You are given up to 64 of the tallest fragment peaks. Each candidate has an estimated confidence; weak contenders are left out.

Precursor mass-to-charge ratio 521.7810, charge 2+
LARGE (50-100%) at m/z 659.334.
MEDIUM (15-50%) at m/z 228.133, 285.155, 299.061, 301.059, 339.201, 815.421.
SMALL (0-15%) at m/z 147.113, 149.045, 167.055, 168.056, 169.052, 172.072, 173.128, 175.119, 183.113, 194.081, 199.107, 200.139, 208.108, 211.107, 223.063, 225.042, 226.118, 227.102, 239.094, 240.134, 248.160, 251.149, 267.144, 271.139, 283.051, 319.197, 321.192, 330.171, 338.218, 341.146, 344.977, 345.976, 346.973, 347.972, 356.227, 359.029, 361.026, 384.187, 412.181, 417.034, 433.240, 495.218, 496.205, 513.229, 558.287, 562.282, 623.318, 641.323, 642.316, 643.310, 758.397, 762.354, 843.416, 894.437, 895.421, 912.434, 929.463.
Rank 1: LNGVPENATK
Match confidence: confident
Chemical formula: C44H75N13O16
Monoisotopic mass: 1041.5455 Da
Intensity explained: 55%
Bond coverage: 9 of 9
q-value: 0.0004
Stretches of unproven order: none
Identified fragments: y6 = 659.33 | b3 = 285.16 | b2 = 228.13 | y8 = 815.42 | y4 = 433.24 | PEN internal = 341.15 | PENA internal = 412.18 | b2-NH3 = 211.11 | b3-H2O = 267.14 | y6-H2O = 641.32 | NGV internal = 271.14 | y9 = 929.46 | PENAT internal = 513.23 | NG internal = 172.07 | PE internal = 227.10 | y6++ = 330.17 | a2 = 200.14 | y5 = 562.28 | y9-NH3 = 912.43 | y1 = 147.11 | y2 = 248.16 | y7 = 758.40 | y3 = 319.20 | PE-CO internal = 199.11

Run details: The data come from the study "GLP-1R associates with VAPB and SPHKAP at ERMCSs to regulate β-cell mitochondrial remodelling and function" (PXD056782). The sample was obtained from Rattus norvegicus. The study asks how the activated GLP-1 receptor in pancreatic beta cells links to mitochondrial remodelling. Anti-FLAG co-immunoprecipitates from rat INS-1 832/3 cells stably expressing SNAP/FLAG-tagged human GLP-1R were analysed by label-free LC-MS/MS to define receptor interactors under vehicle versus brief agonist stimulation. Digested with trypsin. Data were collected with HCD fragmentation on Q Exactive.